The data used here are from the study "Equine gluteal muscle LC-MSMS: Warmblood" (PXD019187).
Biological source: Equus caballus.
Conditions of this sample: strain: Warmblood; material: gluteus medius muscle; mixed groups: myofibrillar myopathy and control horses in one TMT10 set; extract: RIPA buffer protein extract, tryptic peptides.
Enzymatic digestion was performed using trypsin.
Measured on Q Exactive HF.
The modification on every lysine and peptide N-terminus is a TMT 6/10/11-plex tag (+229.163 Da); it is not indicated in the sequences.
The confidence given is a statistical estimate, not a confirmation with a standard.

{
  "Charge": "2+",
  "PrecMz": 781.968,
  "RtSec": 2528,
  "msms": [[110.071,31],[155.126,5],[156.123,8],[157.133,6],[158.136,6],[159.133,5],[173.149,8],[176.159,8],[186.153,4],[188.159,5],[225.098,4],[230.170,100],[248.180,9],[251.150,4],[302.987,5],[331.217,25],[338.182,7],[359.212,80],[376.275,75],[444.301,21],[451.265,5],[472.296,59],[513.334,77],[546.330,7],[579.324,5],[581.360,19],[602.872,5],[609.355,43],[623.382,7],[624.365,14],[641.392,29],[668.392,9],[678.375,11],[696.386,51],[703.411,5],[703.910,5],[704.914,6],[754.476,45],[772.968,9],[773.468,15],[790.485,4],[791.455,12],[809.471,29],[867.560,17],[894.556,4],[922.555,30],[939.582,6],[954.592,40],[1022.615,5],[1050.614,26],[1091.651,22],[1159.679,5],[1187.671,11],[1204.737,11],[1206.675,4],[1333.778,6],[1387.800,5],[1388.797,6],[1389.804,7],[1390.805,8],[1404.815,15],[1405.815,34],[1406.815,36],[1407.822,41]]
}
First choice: EHLISLQHK
P(correct): 0.30
Other contenders: ELHISLHQK [0.25]; EHLSILHQK [0.15]
Fragment matches for the leading candidate: y1 376.275, y2 513.334, y3 641.392, y4 754.476, y6 954.592, y8 1204.737, y8^2+ 602.872, b1 359.212, b3 609.355, b5 809.471, b6 922.555, b7 1050.614, b8 1187.671, y3-H2O 623.382, y3-NH3 624.365, b5-H2O 791.455, a1 331.217, a3 581.360, a6 894.556, a7 1022.615, a8 1159.679, precursor-H2O^2+ 772.968, int HL 251.150, int HLIS 451.265, immonium H 110.071, tag ion 230.170, precursor-H2O^2+ iso1 773.468